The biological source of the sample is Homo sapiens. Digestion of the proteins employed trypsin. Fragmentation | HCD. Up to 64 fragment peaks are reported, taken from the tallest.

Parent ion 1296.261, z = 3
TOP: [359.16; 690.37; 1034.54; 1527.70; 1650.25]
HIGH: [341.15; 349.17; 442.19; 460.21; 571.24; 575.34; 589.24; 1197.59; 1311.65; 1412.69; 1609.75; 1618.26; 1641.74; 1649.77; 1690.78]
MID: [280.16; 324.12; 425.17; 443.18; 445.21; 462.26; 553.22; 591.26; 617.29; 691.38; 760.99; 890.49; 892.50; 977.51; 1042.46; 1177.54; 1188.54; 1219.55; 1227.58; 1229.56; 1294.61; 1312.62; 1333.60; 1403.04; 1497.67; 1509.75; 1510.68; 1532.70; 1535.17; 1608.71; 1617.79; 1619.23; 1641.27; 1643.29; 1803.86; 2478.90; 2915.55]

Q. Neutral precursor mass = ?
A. Taking the proton mass 1.00728 off the m/z and then multiplying by 3 gives 3885.761 Da.

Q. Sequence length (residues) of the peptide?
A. A total of 33 residues.

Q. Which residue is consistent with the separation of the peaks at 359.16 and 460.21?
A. Spacing 101.05 -> threonine (T), residue mass 101.05.

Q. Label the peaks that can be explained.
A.
ion	m/z
y3+ +DSK	349.17
y4+ +L	462.26
y5+ +L	575.34
y6+ +D	690.37
y8+ +TV	890.49
y9+ +S	977.51
y10+ +G	1034.54
y11+ +Y	1197.59
y12+ +N	1311.65
y13+ +T	1412.69
y14+ +D	1527.70
y15+ +Y	1690.78
y16+ +L	1803.86
y28++	1649.77
b3+ +TEQ	359.16
b4+ +T	460.21
b5+ +E	589.24
b17++	1042.46
y12-NH3+	1294.61
y14-NH3+	1510.68
b3-H2O+	341.15
b4-H2O+	442.19
b4-NH3+	443.18
b5-H2O+	571.24
int PSIM(ox)	445.21

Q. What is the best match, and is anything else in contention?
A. TEQTEPSIM(ox)NTWKDENYLYDTNYGSTVDLLDSK
Confidence in the match: 0.99
Competing matches: nothing close

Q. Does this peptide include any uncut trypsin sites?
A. After K13; 1 in total.